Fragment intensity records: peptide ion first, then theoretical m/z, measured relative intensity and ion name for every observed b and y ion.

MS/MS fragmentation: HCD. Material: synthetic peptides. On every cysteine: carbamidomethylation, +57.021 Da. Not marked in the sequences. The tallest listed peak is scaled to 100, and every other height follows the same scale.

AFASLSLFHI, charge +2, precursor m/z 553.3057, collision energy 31
132.102:4% "y1+"
219.113:100% "b2+"
269.161:60% "y2+"
290.150:21% "b3+"
365.218:3% "y6++"
377.182:7% "b4+"
416.229:23% "y3+"
529.313:11% "y4+"
616.345:46% "y5+"
729.429:26% "y6+"
816.461:56% "y7+"
887.499:89% "y8+"

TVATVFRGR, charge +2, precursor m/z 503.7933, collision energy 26
175.119:26% "y1+"
201.123:98% "b2+"
232.140:17% "y2+"
272.160:24% "b3+"
368.217:21% "y6++"
403.735:65% "y7++"
453.269:32% "y8++"
535.310:21% "y4+"
735.426:29% "y6+"
806.463:100% "y7+"
832.468:19% "b8+"

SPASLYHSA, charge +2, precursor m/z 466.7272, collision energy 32
177.087:22% "y2+"
185.092:98% "b2+"
256.129:42% "b3+"
295.650:1% "y5++"
314.146:87% "y3+"
343.161:8% "b4+"
378.687:27% "b7++"
422.203:4% "b8++"
423.211:89% "y8++"
456.245:6% "b5+"
477.209:36% "y4+"
590.293:22% "y5+"
619.309:4% "b6+"
677.325:88% "y6+"
748.362:100% "y7+"
756.367:4% "b7+"
845.415:8% "y8+"

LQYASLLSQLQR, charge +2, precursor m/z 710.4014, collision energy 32
175.119:14% "y1+"
242.150:75% "b2+"
405.213:18% "b3+"
631.352:38% "y5+"
744.436:62% "y6+"
857.520:25% "y7+"
944.552:53% "y8+"
1015.589:42% "y9+"
1178.653:100% "y10+"

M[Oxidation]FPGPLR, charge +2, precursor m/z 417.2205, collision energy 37
175.119:24% "y1+"
270.169:10% "y5++"
288.203:2% "y2+"
295.111:2% "b2+"
385.256:8% "y3+"
392.164:1% "b3+"
442.277:26% "y4+"
539.330:100% "y5+"
686.398:4% "y6+"

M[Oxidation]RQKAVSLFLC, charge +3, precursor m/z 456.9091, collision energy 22
179.048:100% "y1+"
292.133:19% "y2+"
465.763:9% "b8++"
539.297:29% "b9++"
595.839:43% "b10++"
730.403:7% "b6+"

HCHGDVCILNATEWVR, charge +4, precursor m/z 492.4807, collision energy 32
175.119:18% "y1+"
218.082:4% "b3++"
230.637:1% "y3++"
246.592:2% "b4++"
274.187:10% "y2+"
298.097:3% "b2+"
304.106:21% "b5++"
327.134:1% "b8+++"
345.682:2% "y5++"
353.640:17% "b6++"
381.201:1% "y6++"
402.843:1% "b10+++"
426.522:3% "b11+++"
433.655:100% "b7++"
435.156:5% "b3+"
460.267:43% "y3+"
490.197:49% "b8++"
546.739:13% "b9++"
589.309:48% "y4+"
603.761:9% "b10++"
607.204:8% "b5+"
639.279:6% "b11++"
690.357:31% "y5+"
706.273:15% "b6+"
761.394:15% "y6+"
866.303:18% "b7+"
875.437:22% "y7+"
979.387:9% "b8+"
988.521:1% "y8+"
1092.471:2% "b9+"

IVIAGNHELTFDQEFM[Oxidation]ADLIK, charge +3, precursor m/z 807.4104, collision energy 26
147.113:23% "y1+"
187.144:4% "y3++"
213.160:72% "b2+"
260.197:13% "y2+"
326.244:11% "b3+"
373.281:6% "y3+"
559.345:14% "y5+"
706.380:21% "y6+"
853.449:39% "y7+"
947.531:15% "b9+"
982.491:27% "y8+"
1012.475:15% "y17++"
1024.475:14% "b18++"
1047.994:33% "y18++"
1104.536:100% "y19++"
1154.070:14% "y20++"
1225.577:14% "y10+"
1310.674:7% "b12+"
1372.645:8% "y11+"

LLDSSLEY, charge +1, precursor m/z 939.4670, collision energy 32
182.081:5% "y1+"
227.175:84% "b2+"
311.124:13% "y2+"
342.202:100% "b3+"
424.208:6% "y3+"
429.234:28% "b4+"
511.240:2% "y4+"
516.266:72% "b5+"
598.272:2% "y5+"
629.350:15% "b6+"
758.393:8% "b7+"
826.383:2% "y7+"